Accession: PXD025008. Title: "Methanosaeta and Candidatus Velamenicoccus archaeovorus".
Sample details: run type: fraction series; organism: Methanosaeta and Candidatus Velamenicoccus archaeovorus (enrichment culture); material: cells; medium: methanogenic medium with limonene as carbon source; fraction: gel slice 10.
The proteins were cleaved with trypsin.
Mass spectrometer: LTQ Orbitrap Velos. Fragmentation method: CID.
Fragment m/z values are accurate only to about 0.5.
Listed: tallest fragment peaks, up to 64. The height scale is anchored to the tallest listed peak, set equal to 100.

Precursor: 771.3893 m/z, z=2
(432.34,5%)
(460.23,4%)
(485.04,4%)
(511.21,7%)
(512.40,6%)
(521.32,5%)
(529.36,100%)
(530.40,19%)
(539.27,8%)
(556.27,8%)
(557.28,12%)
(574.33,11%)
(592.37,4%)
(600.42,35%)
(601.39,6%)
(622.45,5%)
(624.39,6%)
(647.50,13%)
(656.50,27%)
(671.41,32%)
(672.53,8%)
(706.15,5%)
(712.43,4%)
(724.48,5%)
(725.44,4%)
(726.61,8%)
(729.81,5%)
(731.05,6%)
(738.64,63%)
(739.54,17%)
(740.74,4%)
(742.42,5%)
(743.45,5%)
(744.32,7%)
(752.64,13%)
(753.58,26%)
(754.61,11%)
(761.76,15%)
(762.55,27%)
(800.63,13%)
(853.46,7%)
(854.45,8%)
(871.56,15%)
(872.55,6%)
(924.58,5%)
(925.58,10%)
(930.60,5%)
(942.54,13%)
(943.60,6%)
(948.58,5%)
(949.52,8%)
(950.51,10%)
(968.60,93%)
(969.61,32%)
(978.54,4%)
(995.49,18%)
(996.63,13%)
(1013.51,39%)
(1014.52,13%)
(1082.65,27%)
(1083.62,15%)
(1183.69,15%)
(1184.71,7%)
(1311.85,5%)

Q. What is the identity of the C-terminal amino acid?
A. Residue: arginine (R).

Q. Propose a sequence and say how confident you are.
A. MVGATNPAEAAPGSIR
Match probability: 0.99
Alternative assignments: none

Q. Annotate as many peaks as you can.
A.
529.36 y5
600.42 y6
800.63 y8
871.56 y9
968.60 y10
1082.65 y11
1183.69 y12
592.37 y12(2+)
1311.85 y14
656.50 y14(2+)
460.23 b5
574.33 b6
742.42 b8
942.54 b10
1013.51 b11
950.51 y10-18
647.50 y14-18(2+)
556.27 b6-18
557.28 b6-17
724.48 b8-18
924.58 b10-18
925.58 b10-17
995.49 b11-18
671.41 b7 or y7
762.55 prec-18(2+)
530.40 y5 isotope
601.39 y6 isotope
872.55 y9 isotope
943.60 b10 isotope
969.61 y10 isotope
996.63 b11-18 isotope
1014.52 b11 isotope
1083.62 y11 isotope
1184.71 y12 isotope

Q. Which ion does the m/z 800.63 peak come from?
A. The signal at m/z 800.63 corresponds to y8, namely the last 8 residues (EAAPGSIR), charge 1+.

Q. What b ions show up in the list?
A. b5, b6, b8, b10 and b11.

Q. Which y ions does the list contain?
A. y5, y6, y8, y9, y10, y11, y12 and y14.

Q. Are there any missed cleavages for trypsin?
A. Missed cleavages: none.